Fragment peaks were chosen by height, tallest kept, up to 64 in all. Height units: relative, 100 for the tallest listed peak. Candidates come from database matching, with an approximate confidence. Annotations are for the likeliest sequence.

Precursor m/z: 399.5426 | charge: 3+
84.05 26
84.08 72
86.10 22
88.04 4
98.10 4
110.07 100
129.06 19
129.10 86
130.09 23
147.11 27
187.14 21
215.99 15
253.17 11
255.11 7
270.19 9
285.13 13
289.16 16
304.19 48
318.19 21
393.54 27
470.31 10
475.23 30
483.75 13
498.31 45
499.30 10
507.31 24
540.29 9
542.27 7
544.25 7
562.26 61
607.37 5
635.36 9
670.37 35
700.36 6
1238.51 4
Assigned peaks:
289.16 y(2) +NR
475.23 y(4) +GE
562.26 y(5) +S
542.27 y(9)^2
270.19 b(2) +LR
498.31 b(4) +VE
635.36 b(5) +H
318.19 b(5)^2
544.25 y(5)-H2O
253.17 b(2)-NH3
470.31 a(4)
607.37 a(5)
393.54 precursor-H2O^3
84.05 E-H2O immonium
86.10 L/I immonium
110.07 H immonium
Plausible peptides:
  LRVEHSGENR, 99%
Modified residues: none
Formula: C48H81N19O17
Calculated mass: 1195.6058 Da
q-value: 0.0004
From protein: Serine/arginine-rich splicing factor 4 (PF3D7_1022400, Q8IJI0)
Location: 81-90
Species: Plasmodium falciparum
Precursor neutral mass: 1195.606 Da

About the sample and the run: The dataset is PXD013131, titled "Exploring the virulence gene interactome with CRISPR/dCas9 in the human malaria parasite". The sample originates from Plasmodium falciparum 3D7. The proteins were cleaved with trypsin. The peptide ions were fragmented by HCD; the mass spectrometer was Q Exactive HF-X.